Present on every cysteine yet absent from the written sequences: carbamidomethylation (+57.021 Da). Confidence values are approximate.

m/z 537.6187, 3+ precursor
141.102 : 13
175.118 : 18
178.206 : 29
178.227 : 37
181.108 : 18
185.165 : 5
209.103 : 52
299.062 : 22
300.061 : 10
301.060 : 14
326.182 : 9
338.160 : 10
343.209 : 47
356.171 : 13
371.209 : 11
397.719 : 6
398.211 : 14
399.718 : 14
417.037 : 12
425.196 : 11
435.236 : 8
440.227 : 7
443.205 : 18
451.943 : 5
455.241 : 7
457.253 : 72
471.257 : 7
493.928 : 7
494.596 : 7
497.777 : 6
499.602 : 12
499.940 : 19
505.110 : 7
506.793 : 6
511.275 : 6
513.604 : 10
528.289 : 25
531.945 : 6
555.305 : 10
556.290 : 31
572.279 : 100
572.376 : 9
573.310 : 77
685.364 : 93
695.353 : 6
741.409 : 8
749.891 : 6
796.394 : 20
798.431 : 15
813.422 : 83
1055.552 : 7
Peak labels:
y1	175.118
a2	181.108
b2	209.103
y3-NH3	326.182
b3-H2O	338.160
y3	343.209
b3	356.171
y7-H2O 2+	398.211
b6 2+	399.718
b4-H2O	425.196
y4-NH3	440.227
b4	443.205
y4	457.253
y8 2+	528.289
prec-NH3 3+	531.945
b5	556.290
y5	572.279
y6	685.364
y7-NH3	796.394
b6	798.431
y7	813.422
y8	1055.552
Top hit: HAFSLK(gg)QLDNPAR
Confidence: 99%
Modified residues: a diglycine remnant of ubiquitin on K6; Formula: C70H111N23O21; Species: Homo sapiens

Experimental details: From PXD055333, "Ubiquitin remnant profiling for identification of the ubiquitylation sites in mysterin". The sample comes from Homo sapiens. Conditions of this sample: strain: HEK293T; material: cells; genotype: mysterin RING finger and ATPase mutant (H4014N/K2426A/K2775A) overexpression; extract: K-ε-GG ubiquitin remnant peptide enrichment. Digestion: trypsin. Spectra were acquired by HCD fragmentation; the instrument was Orbitrap Fusion Lumos.